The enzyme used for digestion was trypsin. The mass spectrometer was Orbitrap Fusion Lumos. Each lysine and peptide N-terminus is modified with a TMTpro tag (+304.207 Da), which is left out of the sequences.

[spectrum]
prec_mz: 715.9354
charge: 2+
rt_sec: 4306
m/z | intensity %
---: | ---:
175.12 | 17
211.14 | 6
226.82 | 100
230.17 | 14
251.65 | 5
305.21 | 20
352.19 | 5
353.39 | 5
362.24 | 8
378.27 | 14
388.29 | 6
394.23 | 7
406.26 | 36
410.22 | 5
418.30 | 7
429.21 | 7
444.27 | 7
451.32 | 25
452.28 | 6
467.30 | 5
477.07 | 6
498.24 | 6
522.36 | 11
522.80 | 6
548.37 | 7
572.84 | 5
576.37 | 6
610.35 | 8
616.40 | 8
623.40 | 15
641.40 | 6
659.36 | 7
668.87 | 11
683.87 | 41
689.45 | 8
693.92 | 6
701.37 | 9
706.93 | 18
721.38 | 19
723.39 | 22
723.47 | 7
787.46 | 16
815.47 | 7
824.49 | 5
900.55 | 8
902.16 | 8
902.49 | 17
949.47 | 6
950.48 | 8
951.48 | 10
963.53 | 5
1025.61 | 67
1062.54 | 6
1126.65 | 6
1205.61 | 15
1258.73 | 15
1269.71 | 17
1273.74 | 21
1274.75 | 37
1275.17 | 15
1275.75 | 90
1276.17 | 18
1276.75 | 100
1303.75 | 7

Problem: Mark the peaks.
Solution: y1 at 175.12 | intact tag at 305.21 | a1 at 378.27 | b1 at 406.26 | b3 at 616.40 | prec-H2O++ at 706.93 | b5 at 787.46 | y8 at 815.47 | b6 at 900.55 | y10 at 1025.61

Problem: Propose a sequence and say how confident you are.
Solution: TPLNGIVGLSR (98%)